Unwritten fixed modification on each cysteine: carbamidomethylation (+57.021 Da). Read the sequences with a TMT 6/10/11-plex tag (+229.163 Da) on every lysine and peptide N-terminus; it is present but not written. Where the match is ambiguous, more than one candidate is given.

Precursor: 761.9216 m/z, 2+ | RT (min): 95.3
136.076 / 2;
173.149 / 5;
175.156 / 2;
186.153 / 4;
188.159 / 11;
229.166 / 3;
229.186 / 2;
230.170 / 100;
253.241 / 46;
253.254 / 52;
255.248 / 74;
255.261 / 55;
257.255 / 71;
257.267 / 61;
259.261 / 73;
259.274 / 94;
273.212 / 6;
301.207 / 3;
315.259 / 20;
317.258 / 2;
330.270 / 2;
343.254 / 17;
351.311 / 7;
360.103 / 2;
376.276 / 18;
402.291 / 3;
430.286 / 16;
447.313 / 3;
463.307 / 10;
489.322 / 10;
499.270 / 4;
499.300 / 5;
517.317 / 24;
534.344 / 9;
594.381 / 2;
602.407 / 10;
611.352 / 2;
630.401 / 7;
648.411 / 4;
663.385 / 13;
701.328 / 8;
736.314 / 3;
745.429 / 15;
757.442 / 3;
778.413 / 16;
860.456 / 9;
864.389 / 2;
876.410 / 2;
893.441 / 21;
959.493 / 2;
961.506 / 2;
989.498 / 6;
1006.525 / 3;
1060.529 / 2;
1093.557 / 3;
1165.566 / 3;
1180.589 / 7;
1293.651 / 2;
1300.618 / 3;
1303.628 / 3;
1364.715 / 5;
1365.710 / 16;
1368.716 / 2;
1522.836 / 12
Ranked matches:
1) LSSIDADDTK [toss-up]
2) LSSIADDDTK [long shot]
The order of two neighbouring residues is in doubt.
Measured neutral mass: 1521.829 Da
Matched peaks for the first candidate:
136.076 / 2 <n/a>;
173.149 / 5 <n/a>;
175.156 / 2 <n/a>;
186.153 / 4 <n/a>;
188.159 / 11 <n/a>;
229.166 / 3 <n/a>;
229.186 / 2 <n/a>;
230.170 / 100 <cleaved tag>;
253.241 / 46 <n/a>;
253.254 / 52 <n/a>;
255.248 / 74 <n/a>;
255.261 / 55 <n/a>;
257.255 / 71 <n/a>;
257.267 / 61 <n/a>;
259.261 / 73 <n/a>;
259.274 / 94 <n/a>;
273.212 / 6 <n/a>;
301.207 / 3 <n/a>;
315.259 / 20 <a1>;
317.258 / 2 <n/a>;
330.270 / 2 <n/a>;
343.254 / 17 <b1>;
351.311 / 7 <n/a>;
360.103 / 2 <n/a>;
376.276 / 18 <y1>;
402.291 / 3 <a2>;
430.286 / 16 <b2>;
447.313 / 3 <n/a>;
463.307 / 10 <n/a>;
489.322 / 10 <a3>;
499.270 / 4 <n/a>;
499.300 / 5 <n/a>;
517.317 / 24 <b3>;
534.344 / 9 <n/a>;
594.381 / 2 <n/a>;
602.407 / 10 <a4>;
611.352 / 2 <n/a>;
630.401 / 7 <b4>;
648.411 / 4 <n/a>;
663.385 / 13 <n/a>;
701.328 / 8 <n/a>;
736.314 / 3 <n/a>;
745.429 / 15 <b5>;
757.442 / 3 <n/a>;
778.413 / 16 <y5>;
860.456 / 9 <n/a>;
864.389 / 2 <n/a>;
876.410 / 2 <y6-17>;
893.441 / 21 <y6>;
959.493 / 2 <n/a>;
961.506 / 2 <n/a>;
989.498 / 6 <y7-17>;
1006.525 / 3 <y7>;
1060.529 / 2 <n/a>;
1093.557 / 3 <y8>;
1165.566 / 3 <n/a>;
1180.589 / 7 <y9>;
1293.651 / 2 <n/a>;
1300.618 / 3 <n/a>;
1303.628 / 3 <n/a>;
1364.715 / 5 <n/a>;
1365.710 / 16 <n/a>;
1368.716 / 2 <n/a>;
1522.836 / 12 <precursor>

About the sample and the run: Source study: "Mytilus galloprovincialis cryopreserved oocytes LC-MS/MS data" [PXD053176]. Species: Mytilus galloprovincialis. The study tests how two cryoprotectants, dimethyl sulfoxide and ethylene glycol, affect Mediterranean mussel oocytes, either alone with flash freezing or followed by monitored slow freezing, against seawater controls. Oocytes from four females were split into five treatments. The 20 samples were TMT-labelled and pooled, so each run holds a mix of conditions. Experimental condition: material: oocytes; multiplexed conditions: seawater control, DMSO 1.5 M, ethylene glycol 1.5 M, each cryoprotectant with flash freezing or monitored slow freezing; fraction: 3. The protease used was trypsin. Spectra were acquired on LTQ Orbitrap Elite.